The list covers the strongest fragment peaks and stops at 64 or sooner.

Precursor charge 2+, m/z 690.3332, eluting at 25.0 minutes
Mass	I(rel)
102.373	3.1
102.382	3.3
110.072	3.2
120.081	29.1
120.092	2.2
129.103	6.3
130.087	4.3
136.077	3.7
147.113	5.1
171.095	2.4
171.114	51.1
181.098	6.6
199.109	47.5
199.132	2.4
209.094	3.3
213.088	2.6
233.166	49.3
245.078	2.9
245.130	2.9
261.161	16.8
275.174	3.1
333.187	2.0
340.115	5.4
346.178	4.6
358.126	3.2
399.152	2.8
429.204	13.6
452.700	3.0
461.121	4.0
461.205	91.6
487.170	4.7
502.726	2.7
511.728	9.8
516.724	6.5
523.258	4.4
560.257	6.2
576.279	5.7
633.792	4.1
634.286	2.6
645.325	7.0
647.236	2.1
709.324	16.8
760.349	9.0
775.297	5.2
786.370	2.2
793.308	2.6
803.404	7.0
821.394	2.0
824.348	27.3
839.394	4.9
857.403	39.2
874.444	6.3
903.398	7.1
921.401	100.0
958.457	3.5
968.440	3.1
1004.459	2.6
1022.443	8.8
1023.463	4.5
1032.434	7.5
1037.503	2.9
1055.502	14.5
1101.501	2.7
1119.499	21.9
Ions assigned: 921.40 is y8, 461.21 is y8 2+, 171.11 is int. PT-CO, 233.17 is a2, 199.11 is int. PT, 857.40 is b8, 120.08 is immonium F, 824.35 is y7, 1119.50 is y10, 261.16 is b2, 709.32 is y6, 1055.50 is y10-CH4SO, 429.20 is y8-CH4SO 2+, 511.73 is y9 2+, 760.35 is y7-CH4SO, 1022.44 is y9, 903.40 is y8-H2O, 645.33 is y6-CH4SO, 181.10 is int. PT-H2O, 129.10 is y1-H2O, 560.26 is y10 2+, 147.11 is y1, 839.39 is b8-H2O, 346.18 is int. FPT, 523.26 is y4, 130.09 is y1-NH3, 633.79 is y11 2+, 958.46 is y9-CH4SO, 275.17 is y2, 245.13 is int. FP, 399.15 is int. PN[Deamidated]GE, 502.73 is y9-H2O 2+, 1101.50 is y10-H2O, 634.29 is y5-H2O, 213.09 is int. PN[Deamidated], 647.24 is int. PN[Deamidated]GEM[Oxidation]T
Top hit: IFPTPN[Deamidated]GEM[Oxidation]TQK, near certain
PTMs: deamidation on N6 and oxidation on M9
Chemical formula: C60H94N14O21S
Theoretical neutral mass: 1378.6439 Da
Precursor error: +5.8 ppm
Backbone bonds with an ion: 9 of 11
Order taken from the database: G7-E8, M9-T10

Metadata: The sample material stems from Saccharomyces cerevisiae. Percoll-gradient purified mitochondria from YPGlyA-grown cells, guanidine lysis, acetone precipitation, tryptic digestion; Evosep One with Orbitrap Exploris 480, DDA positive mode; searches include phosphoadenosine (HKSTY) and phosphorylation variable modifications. Experimental condition: material: mitochondria; genotype: fmp40 deletion; method: Orbitrap Exploris 480, DDA positive mode. Protease: trypsin. Peptide fragmentation: HCD.